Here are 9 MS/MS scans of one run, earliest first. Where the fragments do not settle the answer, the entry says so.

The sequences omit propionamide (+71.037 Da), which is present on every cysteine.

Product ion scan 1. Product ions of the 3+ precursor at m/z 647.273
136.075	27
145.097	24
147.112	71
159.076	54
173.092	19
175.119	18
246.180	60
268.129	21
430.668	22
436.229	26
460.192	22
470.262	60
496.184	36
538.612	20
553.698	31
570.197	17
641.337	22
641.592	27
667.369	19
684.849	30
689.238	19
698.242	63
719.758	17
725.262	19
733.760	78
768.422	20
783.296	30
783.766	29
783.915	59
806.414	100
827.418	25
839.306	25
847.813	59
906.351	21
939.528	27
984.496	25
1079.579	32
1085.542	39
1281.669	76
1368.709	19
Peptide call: CEVQHGIDDSSDAVEVK and a calcium ion in place of two protons (+37.947 Da), position not fixed by the fragments
Probability correct: 0.40
Ions assigned: y1 at 147.112, y2 at 246.180, int QHGI at 436.229, b8²⁺ at 496.184, b9²⁺ at 553.698, precursor-NH3³⁺ at 641.592, b12-H2O²⁺ at 689.238, b12²⁺ at 698.242, b13²⁺ at 733.760, b14²⁺ at 783.296, b15-NH3²⁺ at 839.306, b15²⁺ at 847.813

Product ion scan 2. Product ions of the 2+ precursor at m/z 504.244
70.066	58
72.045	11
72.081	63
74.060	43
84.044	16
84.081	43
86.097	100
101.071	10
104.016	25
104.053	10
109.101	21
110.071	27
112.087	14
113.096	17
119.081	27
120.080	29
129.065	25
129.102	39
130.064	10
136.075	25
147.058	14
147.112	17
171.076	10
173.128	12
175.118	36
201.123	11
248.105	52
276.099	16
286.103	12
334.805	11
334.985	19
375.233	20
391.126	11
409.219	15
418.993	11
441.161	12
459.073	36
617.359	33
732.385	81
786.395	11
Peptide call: TCDLESLR
Probability correct: 0.95
Monoisotopic mass: 1006.4753 Da
Cleavages seen: 4 of 7
Protein's organism: Homo sapiens
Ions assigned: a1 at 74.060, imm(E-H2O) at 84.044, imm(L/I) at 86.097, imm(R-NH3) at 112.087, y1 at 175.118, a2 at 248.105, b2 at 276.099, y3 at 375.233, b3 at 391.126, y5 at 617.359, y6 at 732.385

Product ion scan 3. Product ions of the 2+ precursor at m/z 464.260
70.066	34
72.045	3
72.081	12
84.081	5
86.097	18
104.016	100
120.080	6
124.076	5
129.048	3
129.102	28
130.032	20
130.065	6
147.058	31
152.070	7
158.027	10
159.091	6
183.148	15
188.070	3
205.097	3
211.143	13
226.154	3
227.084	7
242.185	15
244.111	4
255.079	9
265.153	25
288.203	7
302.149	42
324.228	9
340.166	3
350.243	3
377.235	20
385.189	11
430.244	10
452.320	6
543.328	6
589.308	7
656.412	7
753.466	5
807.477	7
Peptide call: CPLLKPW
Probability correct: 0.99
Monoisotopic mass: 926.5048 Da
Cleavages seen: 6 of 6
Protein's organism: Homo sapiens
Ions assigned: imm(P) at 70.066, imm(K-NH3) at 84.081, imm(L/I) at 86.097, a1 at 147.058, imm(W) at 159.091, y1 at 205.097, a2 at 244.111, y2 at 302.149, int PLL at 324.228, y6²⁺ at 377.235, b3 at 385.189, y3 at 430.244, int PLLK at 452.320, y4 at 543.328, y5 at 656.412, y6 at 753.466

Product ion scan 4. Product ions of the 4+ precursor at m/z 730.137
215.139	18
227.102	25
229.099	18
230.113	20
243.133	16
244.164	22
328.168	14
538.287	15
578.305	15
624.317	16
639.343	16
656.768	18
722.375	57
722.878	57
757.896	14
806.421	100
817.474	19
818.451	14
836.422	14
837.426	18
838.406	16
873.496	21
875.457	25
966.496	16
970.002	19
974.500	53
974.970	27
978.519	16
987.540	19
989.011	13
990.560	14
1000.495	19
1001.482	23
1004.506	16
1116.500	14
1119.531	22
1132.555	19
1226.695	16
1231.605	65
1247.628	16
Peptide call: IPEPVKN[Deamidated]QAPMVPAPVKDEGPMVSASVK via the M+1 peak
Probability correct: 0.70
Also possible: IPEPVKNQ[Deamidated]APMVPAPVKDEGPMVSASVK via the M+1 peak 0.15
Protein's organism: Homo sapiens
Ions assigned (top candidate): int PMV at 328.168, b10²⁺ at 538.287, y12²⁺ at 624.317, int PVKN[Deamidated]QA at 639.343, y14²⁺ at 722.375, y14²⁺+i at 722.878, y15²⁺ at 757.896, y16²⁺ at 806.421, y9 at 875.457, y19²⁺ at 970.002, b9 at 978.519, y10 at 1004.506, y11 at 1119.531, y12 at 1247.628

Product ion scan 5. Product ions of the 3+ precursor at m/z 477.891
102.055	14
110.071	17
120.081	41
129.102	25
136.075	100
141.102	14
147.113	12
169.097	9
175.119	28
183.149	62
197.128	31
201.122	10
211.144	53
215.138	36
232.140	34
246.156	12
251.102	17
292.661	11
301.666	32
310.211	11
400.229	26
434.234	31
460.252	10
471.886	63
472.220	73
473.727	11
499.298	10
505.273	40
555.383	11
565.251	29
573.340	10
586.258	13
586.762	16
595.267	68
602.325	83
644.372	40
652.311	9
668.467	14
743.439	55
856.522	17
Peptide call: ELGGEVFYVGPAR, carrying a calcium ion in place of two protons (+37.947 Da) at an undetermined site
Probability correct: 0.35
Ions assigned: a1 at 102.055, imm(F) at 120.081, imm(Y) at 136.075, int PA-CO at 141.102, int PA at 169.097, y1 at 175.119, a2 at 215.138, y2 at 246.156, y4 at 400.229, precursor-H2O³⁺ at 471.886, precursor-NH3³⁺ at 472.220, y5 at 499.298, y11-H2O²⁺ at 586.258, y11-H2O²⁺+i at 586.762, y11²⁺ at 595.267

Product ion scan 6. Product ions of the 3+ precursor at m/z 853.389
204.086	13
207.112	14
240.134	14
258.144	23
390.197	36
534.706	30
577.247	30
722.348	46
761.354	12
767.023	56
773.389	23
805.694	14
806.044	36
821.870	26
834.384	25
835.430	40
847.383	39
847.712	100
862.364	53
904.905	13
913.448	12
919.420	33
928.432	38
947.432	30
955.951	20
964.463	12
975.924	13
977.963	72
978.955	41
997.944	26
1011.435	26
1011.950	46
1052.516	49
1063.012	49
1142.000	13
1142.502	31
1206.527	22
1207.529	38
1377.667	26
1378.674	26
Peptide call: none found

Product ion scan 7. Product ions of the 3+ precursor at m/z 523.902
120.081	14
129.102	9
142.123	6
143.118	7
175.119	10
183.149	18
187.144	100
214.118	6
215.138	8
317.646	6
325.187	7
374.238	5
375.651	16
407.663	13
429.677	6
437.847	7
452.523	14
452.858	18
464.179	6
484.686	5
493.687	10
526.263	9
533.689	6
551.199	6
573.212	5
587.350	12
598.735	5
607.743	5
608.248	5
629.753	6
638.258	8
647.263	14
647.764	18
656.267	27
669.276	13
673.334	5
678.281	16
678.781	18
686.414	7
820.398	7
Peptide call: TIPIDGDFFSYTR plus a calcium ion in place of two protons (+37.947 Da), site not determined
Probability correct: 0.90
Protein's organism: Homo sapiens
Ions assigned: imm(F) at 120.081, y1 at 175.119, a2 at 187.144, b2 at 215.138, y11³⁺ at 452.523, y11³⁺+i at 452.858, y4 at 526.263, y9²⁺ at 573.212, y10²⁺ at 629.753, y11-H2O²⁺ at 669.276, y5 at 673.334, y11²⁺ at 678.281, y11²⁺+i at 678.781, y6 at 820.398

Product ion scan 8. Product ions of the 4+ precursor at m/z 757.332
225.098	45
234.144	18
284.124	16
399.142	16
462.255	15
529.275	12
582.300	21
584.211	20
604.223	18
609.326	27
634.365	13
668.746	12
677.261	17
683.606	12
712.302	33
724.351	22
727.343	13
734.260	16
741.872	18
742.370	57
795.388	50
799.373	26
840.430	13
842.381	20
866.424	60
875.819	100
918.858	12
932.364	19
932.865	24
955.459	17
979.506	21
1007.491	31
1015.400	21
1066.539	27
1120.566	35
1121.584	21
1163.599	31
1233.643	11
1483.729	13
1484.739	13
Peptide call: SHCIAEVENDEMPADLPSLAADFVESK + a calcium ion in place of two protons (+37.947 Da) (site open)
Probability correct: 0.90
Protein's organism: Homo sapiens
Ions assigned: b2 at 225.098, y2 at 234.144, int PAD at 284.124, b3 at 399.142, y4 at 462.255, y11²⁺ at 582.300, b10²⁺ at 604.223, y5 at 609.326, b11²⁺ at 668.746, b6 at 712.302, y6 at 724.351, b12²⁺ at 734.260, y7 at 795.388, y8 at 866.424, b15²⁺ at 875.819, b16²⁺ at 932.364, b16²⁺+i at 932.865, y9 at 979.506, b18-H2O²⁺ at 1015.400, y10 at 1066.539, y11 at 1163.599

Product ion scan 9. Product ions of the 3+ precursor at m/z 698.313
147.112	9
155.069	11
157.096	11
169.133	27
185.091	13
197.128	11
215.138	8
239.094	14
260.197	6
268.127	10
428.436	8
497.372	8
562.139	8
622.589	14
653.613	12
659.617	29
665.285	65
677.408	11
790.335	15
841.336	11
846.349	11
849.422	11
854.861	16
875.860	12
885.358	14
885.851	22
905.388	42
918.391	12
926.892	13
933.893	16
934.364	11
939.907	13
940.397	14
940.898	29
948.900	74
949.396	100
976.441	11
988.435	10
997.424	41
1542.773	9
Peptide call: VPSTETEALASNLMGMFEK + a calcium ion in place of two protons (+37.947 Da) (site open)
Probability correct: 0.35
Ions assigned: y1 at 147.112, a2 at 169.133, b2 at 197.128, y18³⁺ at 665.285, y14²⁺ at 790.335, y15-NH3²⁺ at 846.349, y15²⁺ at 854.861, y16²⁺ at 905.388, y17-H2O²⁺ at 939.907, y17-NH3²⁺ at 940.397, y17-NH3²⁺+i at 940.898, y17²⁺ at 948.900, y17²⁺+i at 949.396, y18-H2O²⁺ at 988.435, y18²⁺ at 997.424

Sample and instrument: Species of origin: Homo sapiens. Pathological Tau was isolated from post-mortem brain tissue of people with different tauopathies to find disease-specific molecular features. This subset compares progressive supranuclear palsy, corticobasal degeneration and Pick's disease in one brain region (Brodmann area 39). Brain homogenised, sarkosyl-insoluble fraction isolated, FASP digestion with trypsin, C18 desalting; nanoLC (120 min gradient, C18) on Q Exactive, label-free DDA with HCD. Protein cleavage by trypsin. Note that the data were acquired on Q Exactive HF with HCD fragmentation.